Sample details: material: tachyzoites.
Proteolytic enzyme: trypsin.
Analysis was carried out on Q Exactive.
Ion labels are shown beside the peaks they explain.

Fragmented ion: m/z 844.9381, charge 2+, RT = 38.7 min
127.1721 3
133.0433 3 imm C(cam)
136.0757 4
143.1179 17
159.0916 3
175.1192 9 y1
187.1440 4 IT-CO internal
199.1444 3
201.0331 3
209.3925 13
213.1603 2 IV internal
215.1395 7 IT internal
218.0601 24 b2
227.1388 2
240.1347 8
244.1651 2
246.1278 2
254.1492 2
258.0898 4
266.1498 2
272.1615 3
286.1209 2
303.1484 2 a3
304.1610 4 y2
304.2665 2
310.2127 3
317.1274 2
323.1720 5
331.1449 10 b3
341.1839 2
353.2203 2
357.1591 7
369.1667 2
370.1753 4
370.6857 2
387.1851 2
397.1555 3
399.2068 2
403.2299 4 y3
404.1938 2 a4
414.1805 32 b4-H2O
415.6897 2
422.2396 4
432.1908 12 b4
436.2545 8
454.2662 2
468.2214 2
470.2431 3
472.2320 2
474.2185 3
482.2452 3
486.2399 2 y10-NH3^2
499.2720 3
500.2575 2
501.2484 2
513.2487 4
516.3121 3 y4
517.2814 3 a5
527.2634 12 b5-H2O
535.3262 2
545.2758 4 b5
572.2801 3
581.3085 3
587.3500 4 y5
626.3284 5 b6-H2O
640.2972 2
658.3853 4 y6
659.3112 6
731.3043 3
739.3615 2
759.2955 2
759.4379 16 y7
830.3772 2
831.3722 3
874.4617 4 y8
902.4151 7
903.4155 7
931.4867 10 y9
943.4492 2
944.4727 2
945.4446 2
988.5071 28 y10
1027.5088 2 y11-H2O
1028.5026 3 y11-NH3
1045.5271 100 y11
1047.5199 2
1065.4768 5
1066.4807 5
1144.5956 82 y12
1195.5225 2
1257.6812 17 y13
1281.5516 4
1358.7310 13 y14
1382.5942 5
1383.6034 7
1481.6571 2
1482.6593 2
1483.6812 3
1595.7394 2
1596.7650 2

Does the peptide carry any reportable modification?
Yes, the peptide bears carbamidomethylation on C2.

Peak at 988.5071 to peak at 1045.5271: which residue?
The spacing of 57.0200 matches glycine (G), whose residue mass is 57.0215.

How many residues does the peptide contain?
The peptide has 17 residues.

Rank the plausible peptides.
GC(+57.02)ITIVGGGDTAALVER
Reliability: 0.99
Alternative assignments: none close

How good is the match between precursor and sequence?
Computed m/z 844.9354, giving +3.2 ppm error.